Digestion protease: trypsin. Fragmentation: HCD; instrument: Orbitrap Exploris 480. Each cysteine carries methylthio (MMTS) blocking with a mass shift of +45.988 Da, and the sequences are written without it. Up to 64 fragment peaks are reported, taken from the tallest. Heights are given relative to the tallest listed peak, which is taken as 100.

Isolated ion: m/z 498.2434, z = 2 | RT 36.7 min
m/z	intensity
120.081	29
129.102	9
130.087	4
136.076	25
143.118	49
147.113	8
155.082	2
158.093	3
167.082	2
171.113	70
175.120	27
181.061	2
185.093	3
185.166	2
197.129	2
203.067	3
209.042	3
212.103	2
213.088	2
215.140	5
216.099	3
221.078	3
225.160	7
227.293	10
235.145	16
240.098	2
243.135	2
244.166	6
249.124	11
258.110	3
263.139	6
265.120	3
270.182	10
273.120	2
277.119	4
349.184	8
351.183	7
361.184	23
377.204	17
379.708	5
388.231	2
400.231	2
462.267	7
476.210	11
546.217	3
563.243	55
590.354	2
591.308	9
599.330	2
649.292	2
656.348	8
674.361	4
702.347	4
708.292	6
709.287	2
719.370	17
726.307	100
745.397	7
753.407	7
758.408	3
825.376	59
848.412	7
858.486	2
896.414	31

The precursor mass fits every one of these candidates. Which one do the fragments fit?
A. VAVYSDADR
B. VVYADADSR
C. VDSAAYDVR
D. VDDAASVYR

VAVYSDADR, choice A.

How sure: secure, 99%
Peak annotations: 136.076 Imm-Y | 143.118 a2 | 158.093 y1-NH3 | 171.113 b2 | 175.120 y1 | 203.067 internal-SD | 235.145 internal-VY-CO | 263.139 internal-VY | 270.182 b3 | 273.120 y2-NH3 | 361.184 y3 | 476.210 y4 | 546.217 y5-NH3 | 563.243 y5 | 708.292 y6-H2O | 709.287 y6-NH3 | 726.307 y6 | 825.376 y7 | 896.414 y8